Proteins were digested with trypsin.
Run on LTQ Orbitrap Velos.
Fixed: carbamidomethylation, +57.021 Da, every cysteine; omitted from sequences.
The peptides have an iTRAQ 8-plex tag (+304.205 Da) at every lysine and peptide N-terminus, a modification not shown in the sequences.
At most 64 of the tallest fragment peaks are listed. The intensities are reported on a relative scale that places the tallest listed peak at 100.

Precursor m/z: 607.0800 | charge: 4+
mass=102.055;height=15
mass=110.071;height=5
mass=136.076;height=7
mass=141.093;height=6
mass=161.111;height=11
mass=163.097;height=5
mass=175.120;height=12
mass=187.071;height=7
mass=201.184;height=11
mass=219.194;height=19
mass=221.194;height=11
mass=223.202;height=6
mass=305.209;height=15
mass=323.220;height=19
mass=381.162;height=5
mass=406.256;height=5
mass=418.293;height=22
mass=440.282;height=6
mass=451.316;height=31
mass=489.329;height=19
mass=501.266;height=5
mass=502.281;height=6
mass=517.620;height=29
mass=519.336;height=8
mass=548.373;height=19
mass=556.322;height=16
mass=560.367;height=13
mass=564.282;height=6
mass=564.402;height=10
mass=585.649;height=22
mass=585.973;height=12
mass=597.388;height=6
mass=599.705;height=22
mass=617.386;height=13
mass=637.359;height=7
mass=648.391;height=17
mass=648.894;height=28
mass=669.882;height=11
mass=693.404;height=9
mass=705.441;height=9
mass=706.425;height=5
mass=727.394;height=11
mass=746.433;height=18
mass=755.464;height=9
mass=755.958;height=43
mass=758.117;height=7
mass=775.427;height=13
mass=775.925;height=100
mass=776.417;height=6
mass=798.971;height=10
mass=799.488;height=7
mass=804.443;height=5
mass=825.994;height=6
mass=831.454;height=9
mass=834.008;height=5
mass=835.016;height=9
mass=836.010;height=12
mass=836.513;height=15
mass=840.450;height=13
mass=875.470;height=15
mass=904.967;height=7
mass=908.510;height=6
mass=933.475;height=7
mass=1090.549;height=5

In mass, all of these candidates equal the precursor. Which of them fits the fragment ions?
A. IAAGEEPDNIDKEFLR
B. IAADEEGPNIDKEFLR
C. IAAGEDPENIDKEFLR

IAAGEEPDNIDKEFLR (A). In terms of matched b and y ions, the counts are 15 for A, 8 for B and 11 for C.

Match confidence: confident
Peaks accounted for:
175.12 y1
556.32 y6++
669.88 y8++
727.39 y9++
775.93 y10++
517.62 y10+++
840.45 y11++
904.97 y12++
933.48 y13++
418.29 b1
489.33 b2
560.37 b3
617.39 b4
746.43 b5
875.47 b6
831.45 y11-H2O++
102.06 E immonium
305.21 cleaved tag